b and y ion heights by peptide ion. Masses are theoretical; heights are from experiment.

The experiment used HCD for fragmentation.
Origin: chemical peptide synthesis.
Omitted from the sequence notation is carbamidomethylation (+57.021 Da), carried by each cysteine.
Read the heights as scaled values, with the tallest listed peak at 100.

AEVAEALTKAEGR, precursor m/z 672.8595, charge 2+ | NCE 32
175.119 8 (y1)
201.087 100 (b2)
232.140 26 (y2)
300.155 68 (b3)
331.185 2 (y6^2)
361.183 10 (y3)
371.193 29 (b4)
387.727 3 (y7^2)
423.246 18 (y8^2)
432.220 27 (y4)
487.767 19 (y9^2)
500.235 13 (b5)
523.285 48 (y10^2)
560.315 31 (y5)
571.272 15 (b6)
572.820 55 (y11^2)
637.341 11 (y12^2)
661.363 76 (y6)
684.356 5 (b7)
774.447 66 (y7)
785.404 3 (b8)
845.484 85 (y8)
913.499 2 (b9)
974.527 69 (y9)
984.536 3 (b10)
1045.564 81 (y10)
1113.579 5 (b11)
1144.632 23 (y11)

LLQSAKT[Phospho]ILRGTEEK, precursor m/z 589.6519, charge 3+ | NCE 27
147.113 58 (y1)
227.175 71 (b2)
276.155 61 (y2)
355.234 38 (b3)
706.861 100 (y12^2)
746.400 80 (b13^2)
770.890 53 (y13^2)
810.921 49 (b14^2)
827.432 20 (y14^2)

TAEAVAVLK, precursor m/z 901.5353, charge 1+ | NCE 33
147.113 13 (y1)
173.092 16 (b2)
260.197 19 (y2)
302.135 32 (b3)
359.265 28 (y3)
373.172 63 (b4)
430.302 43 (y4)
472.240 50 (b5)
529.371 13 (y5)
543.277 100 (b6)
600.408 11 (y6)
642.346 32 (b7)
729.451 6 (y7)
755.430 4 (b8)

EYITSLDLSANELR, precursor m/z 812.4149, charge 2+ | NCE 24
175.119 8 (y1)
288.203 9 (y2)
293.113 90 (b2)
406.197 28 (b3)
417.246 5 (y3)
507.245 16 (b4)
515.780 1 (y9^2)
531.289 18 (y4)
559.296 1 (y10^2)
594.277 8 (b5)
602.326 28 (y5)
609.820 5 (y11^2)
666.362 10 (y12^2)
689.358 81 (y6)
707.361 5 (b6)
802.442 38 (y7)
822.388 10 (b7)
917.469 100 (y8)
935.472 4 (b8)
1022.504 2 (b9)
1030.553 43 (y9)
1117.585 62 (y10)
1218.632 83 (y11)
1331.717 15 (y12)

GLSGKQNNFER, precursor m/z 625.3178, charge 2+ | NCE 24
171.113 13 (b2)
175.119 13 (y1)
258.145 4 (b3)
304.162 5 (y2)
315.166 3 (b4)
443.261 11 (b5)
451.230 4 (y3)
468.238 12 (y7^2)
496.749 35 (y8^2)
540.265 100 (y9^2)
565.273 7 (y4)
571.320 9 (b6)
596.807 8 (y10^2)
679.316 21 (y5)
685.363 3 (b7)
799.406 4 (b8)
807.374 56 (y6)
935.469 6 (y7)
946.474 3 (b9)
992.491 12 (y8)
1075.517 7 (b10)
1079.523 17 (y9)

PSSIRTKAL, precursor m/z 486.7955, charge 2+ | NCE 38
132.102 50 (y1)
185.092 8 (b2)
203.139 25 (y2)
385.730 4 (b7^2)
421.248 7 (b8^2)
588.383 6 (y5)
701.467 6 (y6)
770.452 9 (b7)
788.499 41 (y7)
875.531 100 (y8)

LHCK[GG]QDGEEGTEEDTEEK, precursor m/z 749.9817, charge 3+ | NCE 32
147.113 9 (y1)
203.103 3 (y3^2)
251.150 79 (b2)
276.155 20 (y2)
391.192 3 (b5^2)
405.198 12 (y3)
411.181 23 (b3)
448.706 10 (b6^2)
477.217 7 (b7^2)
490.706 6 (y8^2)
506.246 39 (y4)
541.738 12 (b8^2)
583.738 4 (y10^2)
606.259 11 (b9^2)
621.273 33 (y5)
634.770 5 (b10^2)
653.319 9 (b4)
676.770 3 (y12^2)
685.294 3 (b11^2)
749.815 3 (b12^2)
750.315 69 (y6)
781.377 13 (b5)
879.358 56 (y7)
896.404 18 (b6)
919.382 4 (y15^2)
953.426 8 (b7)
980.405 34 (y8)
999.397 9 (y16^2)
1037.427 100 (y9)
1067.927 3 (y17^2)
1082.468 16 (b8)
1166.469 42 (y10)
1211.511 6 (b9)
1268.532 2 (b10)
1295.512 6 (y11)
1352.534 13 (y12)
1467.561 7 (y13)

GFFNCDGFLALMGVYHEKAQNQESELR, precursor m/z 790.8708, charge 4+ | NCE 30
175.119 13 (y1)
205.097 40 (b2)
288.203 23 (y2)
352.166 18 (b3)
417.246 2 (y3)
438.215 4 (y7^2)
466.208 7 (b4)
504.278 14 (y4)
544.597 6 (y13^3)
577.620 2 (y14^3)
596.627 9 (y15^3)
601.810 4 (y10^2)
626.239 6 (b5)
633.320 12 (y5)
640.307 17 (y16^3)
666.331 8 (y11^2)
678.002 17 (y17^3)
701.681 23 (y18^3)
734.861 32 (y12^2)
739.376 24 (y19^3)
741.266 6 (b6)
761.379 6 (y6)
788.399 10 (y20^3)
807.406 21 (y21^3)
816.392 47 (y13^2)
845.748 9 (y22^3)
865.926 14 (y14^2)
875.422 16 (y7)
894.437 100 (y15^2)
899.092 18 (y23^3)
937.106 13 (y24^3)
959.957 86 (y16^2)
986.129 4 (y25^3)
1003.480 10 (y8)
1016.499 66 (y17^2)
1052.018 77 (y18^2)
1074.517 20 (y9)
1108.560 47 (y19^2)
1182.094 5 (y20^2)
1202.612 10 (y10)
1210.605 19 (y21^2)
1268.118 13 (y22^2)
1331.655 7 (y11)
1348.134 5 (y23^2)
1468.714 2 (y12)

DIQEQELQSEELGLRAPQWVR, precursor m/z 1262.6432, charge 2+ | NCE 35
175.119 100 (y1)
229.118 14 (b2)
274.187 11 (y2)
357.177 27 (b3)
460.267 10 (y3)
486.219 23 (b4)
588.325 2 (y4)
598.357 23 (y10^2)
614.278 11 (b5)
662.878 30 (y11^2)
685.378 45 (y5)
727.399 5 (y12^2)
743.321 29 (b6)
756.415 36 (y6)
770.915 10 (y13^2)
834.944 5 (y14^2)
856.405 9 (b7)
891.487 40 (y15^2)
912.516 3 (y7)
956.008 3 (y16^2)
984.463 4 (b8)
1020.037 31 (y17^2)
1025.600 2 (y8)
1071.495 2 (b9)
1082.622 2 (y9)
1084.558 4 (y18^2)
1148.588 3 (y19^2)
1195.706 7 (y10)
1205.130 69 (y20^2)
1324.748 3 (y11)

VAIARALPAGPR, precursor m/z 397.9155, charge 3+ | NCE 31
171.113 14 (b2)
175.119 11 (y1)
249.145 11 (y5^2)
256.171 1 (b5^2)
272.172 1 (y2)
291.690 1 (b6^2)
329.193 7 (y3)
400.230 12 (y4)
419.256 2 (y8^2)
454.775 20 (y9^2)
497.283 31 (y5)
511.317 88 (y10^2)
546.835 100 (y11^2)
582.372 7 (b6)
610.367 2 (y6)
681.404 4 (y7)
695.456 5 (b7)

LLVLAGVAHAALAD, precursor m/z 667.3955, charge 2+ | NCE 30
134.045 8 (y1)
205.082 16 (y2)
227.175 100 (b2)
326.244 49 (b3)
439.328 8 (b4)
473.298 4 (b10^2)
510.365 4 (b5)
597.299 9 (y6)
668.336 7 (y7)
824.426 30 (y9)
895.463 30 (y10)
1008.547 32 (y11)
1016.625 23 (b11)
1107.616 18 (y12)
1129.709 6 (b12)